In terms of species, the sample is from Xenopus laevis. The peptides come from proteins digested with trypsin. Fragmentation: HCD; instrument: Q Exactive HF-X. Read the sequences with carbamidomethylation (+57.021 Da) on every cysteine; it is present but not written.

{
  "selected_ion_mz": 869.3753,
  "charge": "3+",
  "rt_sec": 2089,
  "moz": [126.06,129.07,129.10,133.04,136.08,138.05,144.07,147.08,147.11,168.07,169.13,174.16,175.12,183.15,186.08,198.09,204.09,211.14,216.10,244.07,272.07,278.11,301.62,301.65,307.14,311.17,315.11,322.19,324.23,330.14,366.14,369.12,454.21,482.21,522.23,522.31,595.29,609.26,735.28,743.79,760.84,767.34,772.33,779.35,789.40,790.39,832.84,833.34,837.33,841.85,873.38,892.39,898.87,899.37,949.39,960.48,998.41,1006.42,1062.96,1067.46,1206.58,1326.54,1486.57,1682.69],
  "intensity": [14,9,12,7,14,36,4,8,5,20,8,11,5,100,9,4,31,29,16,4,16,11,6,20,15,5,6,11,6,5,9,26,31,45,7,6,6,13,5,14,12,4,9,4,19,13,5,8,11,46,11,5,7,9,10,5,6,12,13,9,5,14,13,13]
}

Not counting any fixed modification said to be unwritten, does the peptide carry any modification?
Yes. Modification list: cyclisation to pyroglutamate on the N-terminus.

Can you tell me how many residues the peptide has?
23 residues long.

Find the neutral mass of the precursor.
Subtract 1.00728 from the m/z and multiply the result by 3: 2605.104 Da.

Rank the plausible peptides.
{"[Gln->pyro-Glu]-QCPIINTNPVCGSDGHTYSSQCK": 0.99}

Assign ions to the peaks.
m/z 147.11: y1 +K
m/z 307.14: y2 +C
m/z 522.23: y4 +SQ
m/z 609.26: y5 +S
m/z 772.33: y6 +Y
m/z 873.38: y7 +T
m/z 1067.46: y9 +GH
m/z 1326.54: y12 +GSD
m/z 1486.57: y13 +C
m/z 743.79: y13++
m/z 1682.69: y15 +PV
m/z 841.85: y15++
m/z 898.87: y16++ +N
m/z 949.39: y17++ +T
m/z 1006.42: y18++ +N
m/z 1062.96: y19++ +I
m/z 272.07: b2 +[Gln->pyro-Glu]-QC
m/z 369.12: b3 +P
m/z 482.21: b4 +I
m/z 595.29: b5 +I
m/z 129.10: y1-H2O
m/z 832.84: y15-H2O++
m/z 833.34: y15-NH3++
m/z 244.07: a2
m/z 454.21: a4
m/z 311.17: internal-NPV
m/z 324.23: internal-PII
m/z 330.14: internal-NTN
m/z 133.04: immonium C(cam)
m/z 136.08: immonium Y
m/z 899.37: y16++ isotope

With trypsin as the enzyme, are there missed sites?
There are none.

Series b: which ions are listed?
b2, b3, b4 and b5.

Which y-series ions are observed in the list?
y1, y2, y4, y5, y6, y7, y9, y12, y13, y15, y16, y17, y18 and y19.

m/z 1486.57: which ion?
Ion: y13. m/z: 1486.57. Corresponds to the last 13 residues (CGSDGHTYSSQCK), charge 1+.